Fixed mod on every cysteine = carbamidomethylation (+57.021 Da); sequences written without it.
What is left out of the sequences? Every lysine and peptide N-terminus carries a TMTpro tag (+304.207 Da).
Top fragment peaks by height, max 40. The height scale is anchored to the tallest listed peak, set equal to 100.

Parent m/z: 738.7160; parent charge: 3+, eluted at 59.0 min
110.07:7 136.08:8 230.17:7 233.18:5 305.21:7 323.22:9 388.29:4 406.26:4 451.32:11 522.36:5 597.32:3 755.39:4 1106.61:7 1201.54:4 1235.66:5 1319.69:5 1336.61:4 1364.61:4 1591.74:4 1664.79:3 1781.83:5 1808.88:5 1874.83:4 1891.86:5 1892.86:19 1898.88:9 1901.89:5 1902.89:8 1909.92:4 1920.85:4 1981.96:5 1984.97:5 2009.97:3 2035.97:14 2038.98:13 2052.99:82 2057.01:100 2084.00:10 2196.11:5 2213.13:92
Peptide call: TACNVEEAYINTAK with a sodium ion in place of a proton (+21.982 Da); the site is not settled - 40%
Identified fragments: 451.32 y(1), 522.36 y(2), 1235.66 y(8), 1808.88 y(13), 406.26 b(1), 1201.54 b(8), 1364.61 b(9), 1591.74 b(11), 1336.61 a(9), 136.08 imm Y, 305.21 tag ion

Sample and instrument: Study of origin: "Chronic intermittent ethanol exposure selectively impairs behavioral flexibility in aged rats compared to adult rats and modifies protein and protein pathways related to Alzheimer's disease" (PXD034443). Source organism: Rattus norvegicus. Recorded for this sample: material: hippocampus; time: aged (70 weeks old at start); tmt mix: ethanol gavage and water gavage rats; fraction: 21. Cleavage enzyme: trypsin. The instrument used was Q Exactive HF.